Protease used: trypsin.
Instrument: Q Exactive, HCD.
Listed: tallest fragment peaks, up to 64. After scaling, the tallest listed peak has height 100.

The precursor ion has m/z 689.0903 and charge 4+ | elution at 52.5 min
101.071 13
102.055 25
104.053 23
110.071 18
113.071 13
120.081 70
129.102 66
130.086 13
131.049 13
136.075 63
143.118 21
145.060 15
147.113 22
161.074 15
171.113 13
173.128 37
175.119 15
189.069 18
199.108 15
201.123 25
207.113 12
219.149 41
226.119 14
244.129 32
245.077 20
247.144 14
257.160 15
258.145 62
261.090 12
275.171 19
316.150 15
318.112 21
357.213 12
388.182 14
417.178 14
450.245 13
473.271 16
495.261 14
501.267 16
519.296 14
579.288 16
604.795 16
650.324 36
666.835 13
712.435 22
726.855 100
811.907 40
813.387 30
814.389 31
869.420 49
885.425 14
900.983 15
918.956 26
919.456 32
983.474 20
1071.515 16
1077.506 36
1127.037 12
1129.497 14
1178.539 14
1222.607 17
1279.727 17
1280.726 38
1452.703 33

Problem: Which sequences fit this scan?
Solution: SGVSGIVGMEVDGLPFHNTHAEMIQK
Est. probability: 0.99

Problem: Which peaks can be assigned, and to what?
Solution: {"y1 +K": 147.113, "y2 +Q": 275.171, "y4 +MI": 519.296, "y9": 1071.515, "y10++ +H": 604.795, "y12 +PF": 1452.703, "y12++": 726.855, "y14++ +GL": 811.907, "y15++ +D": 869.420, "y16++ +V": 918.956, "y17++ +E": 983.474, "y19++ +GM": 1077.506, "y20++ +V": 1127.037, "b2 +SG": 145.060, "b3 +V": 244.129, "b5 +SG": 388.182, "b6 +I": 501.267, "y1-H2O": 129.102, "y1-NH3": 130.086, "y2-H2O": 257.160, "y2-NH3": 258.145, "b3-H2O": 226.119, "a6": 473.271, "internal GI-CO": 143.118, "internal GM-CO": 161.074, "internal GI": 171.113, "internal GM": 189.069, "internal ME": 261.090, "internal GME": 318.112, "internal VSGI": 357.213, "internal VGME": 417.178, "immonium Q": 101.071, "immonium E": 102.055, "immonium M": 104.053, "immonium H": 110.071, "immonium F": 120.081, "y16++ iso1": 919.456}

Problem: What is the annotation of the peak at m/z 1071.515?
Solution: That's y9 at m/z 1071.515, in other words the last 9 residues (NTHAEMIQK), charge 1+.

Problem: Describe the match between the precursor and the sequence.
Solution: The expected m/z is 689.0901, making the error +0.3 ppm.

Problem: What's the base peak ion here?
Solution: The ion y12++ gives the peak at m/z 726.855; it corresponds to the last 12 residues (PFHNTHAEMIQK), charge 2+.

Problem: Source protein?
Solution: D-glutamate cyclase, mitochondrial (DGLUCY, Q7Z3D6), residues 582 to 607.